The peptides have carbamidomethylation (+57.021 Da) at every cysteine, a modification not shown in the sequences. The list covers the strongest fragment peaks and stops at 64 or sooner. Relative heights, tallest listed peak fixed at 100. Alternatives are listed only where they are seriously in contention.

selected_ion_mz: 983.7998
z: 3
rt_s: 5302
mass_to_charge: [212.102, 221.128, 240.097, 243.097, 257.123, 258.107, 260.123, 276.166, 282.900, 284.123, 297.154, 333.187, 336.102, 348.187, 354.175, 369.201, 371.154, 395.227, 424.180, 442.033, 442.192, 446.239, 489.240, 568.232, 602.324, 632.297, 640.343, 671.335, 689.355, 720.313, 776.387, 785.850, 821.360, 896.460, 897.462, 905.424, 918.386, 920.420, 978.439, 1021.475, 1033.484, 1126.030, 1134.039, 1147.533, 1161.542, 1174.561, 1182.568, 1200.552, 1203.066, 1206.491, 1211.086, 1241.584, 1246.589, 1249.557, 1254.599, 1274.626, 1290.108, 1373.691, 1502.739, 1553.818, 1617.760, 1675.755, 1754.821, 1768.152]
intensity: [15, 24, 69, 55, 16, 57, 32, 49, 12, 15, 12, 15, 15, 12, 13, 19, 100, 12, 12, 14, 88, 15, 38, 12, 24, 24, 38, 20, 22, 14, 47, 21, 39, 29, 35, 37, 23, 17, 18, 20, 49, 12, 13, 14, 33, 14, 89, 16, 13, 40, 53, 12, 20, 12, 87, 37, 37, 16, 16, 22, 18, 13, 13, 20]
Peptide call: [+42.0106]-AEQASGPPLSSQHDEVLQQESSLGQER 99%
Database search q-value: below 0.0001; Species: Sparus aurata; Order not shown by the fragments: A1-E2, P8-Q12, G24-R27
Ions assigned: 240.097 -> internal-EQ-H2O | 243.097 -> b2 | 257.123 -> internal-QQ | 258.107 -> internal-EQ | 371.154 -> b3 | 395.227 -> internal-PPLS | 424.180 -> b4-H2O | 442.192 -> b4 | 489.240 -> y4 | 568.232 -> b6-H2O | 602.324 -> y5 | 689.355 -> y6 | 776.387 -> y7 | 905.424 -> y8 | 1033.484 -> y9 | 1134.039 -> y20(2+) | 1161.542 -> y10 | 1182.568 -> y21(2+) | 1211.086 -> y22(2+) | 1254.599 -> y23(2+) | 1274.626 -> y11 | 1290.108 -> y24(2+) | 1373.691 -> y12 | 1502.739 -> y13 | 1617.760 -> y14 | 1675.755 -> b16 | 1754.821 -> y15

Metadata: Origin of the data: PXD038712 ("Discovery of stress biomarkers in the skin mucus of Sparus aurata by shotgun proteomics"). Species of origin: Sparus aurata. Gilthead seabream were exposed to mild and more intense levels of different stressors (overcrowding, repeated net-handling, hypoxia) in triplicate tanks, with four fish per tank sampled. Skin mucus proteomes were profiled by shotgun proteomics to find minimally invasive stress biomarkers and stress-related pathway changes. Proteins were cut into peptides with trypsin. Instrument of acquisition: Q Exactive.